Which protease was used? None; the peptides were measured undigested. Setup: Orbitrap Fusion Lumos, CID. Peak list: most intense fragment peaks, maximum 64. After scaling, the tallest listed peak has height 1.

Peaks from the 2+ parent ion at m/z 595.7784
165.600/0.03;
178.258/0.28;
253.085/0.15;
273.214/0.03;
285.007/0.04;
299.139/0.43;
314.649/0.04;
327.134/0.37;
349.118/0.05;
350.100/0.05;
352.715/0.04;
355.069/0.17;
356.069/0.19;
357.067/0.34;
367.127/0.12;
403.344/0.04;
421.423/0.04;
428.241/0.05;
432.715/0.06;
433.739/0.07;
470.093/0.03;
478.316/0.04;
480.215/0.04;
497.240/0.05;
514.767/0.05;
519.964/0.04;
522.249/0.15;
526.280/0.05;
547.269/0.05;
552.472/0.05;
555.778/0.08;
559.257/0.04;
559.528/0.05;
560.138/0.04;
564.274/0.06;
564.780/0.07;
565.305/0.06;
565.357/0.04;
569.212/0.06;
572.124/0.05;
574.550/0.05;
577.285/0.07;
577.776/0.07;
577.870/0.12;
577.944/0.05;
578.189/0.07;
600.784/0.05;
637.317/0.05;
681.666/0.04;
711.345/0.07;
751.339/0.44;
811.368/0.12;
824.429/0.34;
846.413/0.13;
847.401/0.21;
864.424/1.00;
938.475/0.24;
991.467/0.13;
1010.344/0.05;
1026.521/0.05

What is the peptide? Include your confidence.
YYIDRINSM(ox)
ID confidence: 99%

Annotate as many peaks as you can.
864.42 -> y7+; 751.34 -> y6+; 299.14 -> a2+; 327.13 -> b2+; 824.43 -> b6+; 938.48 -> b7+; 847.40 -> y7-NH3+; 253.09 -> y2+; 846.41 -> y7-H2O+; 367.13 -> y3+; 711.35 -> b5+; 432.72 -> y7++; 349.12 -> y3-H2O+; 350.10 -> y3-NH3+; 480.22 -> y4+

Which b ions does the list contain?
b2, b5, b6 and b7.

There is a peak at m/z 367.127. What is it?
The ion y3+ accounts for m/z 367.127: the last 3 residues (NSM), charge 1+.

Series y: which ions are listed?
y2, y3, y4, y6 and y7.